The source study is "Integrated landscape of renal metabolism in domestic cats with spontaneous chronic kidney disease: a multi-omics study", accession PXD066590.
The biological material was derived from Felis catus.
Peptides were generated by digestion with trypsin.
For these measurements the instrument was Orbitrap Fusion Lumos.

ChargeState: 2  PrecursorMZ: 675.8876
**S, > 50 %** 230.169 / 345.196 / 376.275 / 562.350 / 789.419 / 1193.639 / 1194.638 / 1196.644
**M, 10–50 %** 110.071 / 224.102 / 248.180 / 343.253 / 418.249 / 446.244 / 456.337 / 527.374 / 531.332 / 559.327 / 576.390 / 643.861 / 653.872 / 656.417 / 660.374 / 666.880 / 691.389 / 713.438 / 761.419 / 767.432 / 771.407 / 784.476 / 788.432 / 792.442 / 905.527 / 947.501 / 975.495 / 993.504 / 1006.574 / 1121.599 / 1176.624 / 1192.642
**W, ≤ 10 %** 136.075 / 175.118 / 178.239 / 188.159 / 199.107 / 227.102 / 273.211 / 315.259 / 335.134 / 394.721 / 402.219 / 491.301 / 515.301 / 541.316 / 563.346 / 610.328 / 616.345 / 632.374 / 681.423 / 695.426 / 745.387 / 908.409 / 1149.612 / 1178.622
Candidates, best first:
1. [+229.1629]-DTITEWK[+229.1629], firm
PTMs: a TMT 6/10/11-plex tag on the N-terminus and a TMT 6/10/11-plex tag on K7 | Precursor mass error: +0.7 ppm | Residues whose order the peaks leave open: none
Assignments: 230.169 tag ion, 345.196 b(1), 376.275 y(1), 418.249 a(2), 446.244 b(2), 531.332 a(3), 541.316 b(3)-H2O, 559.327 b(3), 562.350 y(2), 660.374 b(4), 666.880 precursor-H2O++, 691.389 y(3), 761.419 a(5), 771.407 b(5)-H2O, 789.419 b(5), 792.442 y(4), 905.527 y(5), 947.501 a(6), 975.495 b(6), 1006.574 y(6)